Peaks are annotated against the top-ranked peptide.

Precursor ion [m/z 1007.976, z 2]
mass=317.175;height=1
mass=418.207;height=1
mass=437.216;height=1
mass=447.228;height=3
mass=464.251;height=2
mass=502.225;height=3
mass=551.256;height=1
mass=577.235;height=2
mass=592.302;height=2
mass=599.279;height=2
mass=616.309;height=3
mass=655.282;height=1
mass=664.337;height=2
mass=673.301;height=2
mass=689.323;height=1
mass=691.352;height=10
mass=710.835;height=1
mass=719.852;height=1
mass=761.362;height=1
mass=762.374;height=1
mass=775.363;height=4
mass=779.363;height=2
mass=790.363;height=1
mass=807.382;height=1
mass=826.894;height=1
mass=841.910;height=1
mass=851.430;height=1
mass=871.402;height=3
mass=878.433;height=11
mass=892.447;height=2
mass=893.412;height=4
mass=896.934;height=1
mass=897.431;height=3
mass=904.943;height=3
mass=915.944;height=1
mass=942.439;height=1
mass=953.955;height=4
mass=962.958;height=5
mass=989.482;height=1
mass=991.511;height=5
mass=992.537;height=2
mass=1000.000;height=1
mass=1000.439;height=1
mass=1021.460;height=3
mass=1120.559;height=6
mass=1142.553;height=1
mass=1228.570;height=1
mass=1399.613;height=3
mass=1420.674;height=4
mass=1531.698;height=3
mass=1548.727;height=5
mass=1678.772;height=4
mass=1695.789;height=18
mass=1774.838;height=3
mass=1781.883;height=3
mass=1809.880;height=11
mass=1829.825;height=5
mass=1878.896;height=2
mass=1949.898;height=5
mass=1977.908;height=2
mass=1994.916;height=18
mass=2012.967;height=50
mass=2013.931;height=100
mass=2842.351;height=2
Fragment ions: y5 (447.228), b6-NH3 (599.279), b6 (616.309), y7 (691.352), y17²⁺ (841.910), b9-NH3 (871.402), y9 (893.412), y12 (1228.570), y14 (1399.613), y18 (1829.825)
Best candidate: GQM[+15.9949]LGLGNTSFSDPFTGGGR
P(correct): 90%
Other possibilities: none close
Chemical formula: C85H131N25O30S; Share of listed intensity explained: 10%; Backbone bonds with an ion: 7 of 19; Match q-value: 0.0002; Protein match: Phospholipase A-2-activating protein (PLAA, A7Z055); Protein's organism: Bos taurus; Order not fixed by the main ion series: G1-Q2, L4-L6, G7-N8, T9-F11, S12-D13, P14-F15, T16-R20

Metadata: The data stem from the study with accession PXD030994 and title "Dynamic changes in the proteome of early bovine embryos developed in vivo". The sample was taken from Bos taurus. Proteolytic enzyme: trypsin. For these measurements the instrument was timsTOF Pro.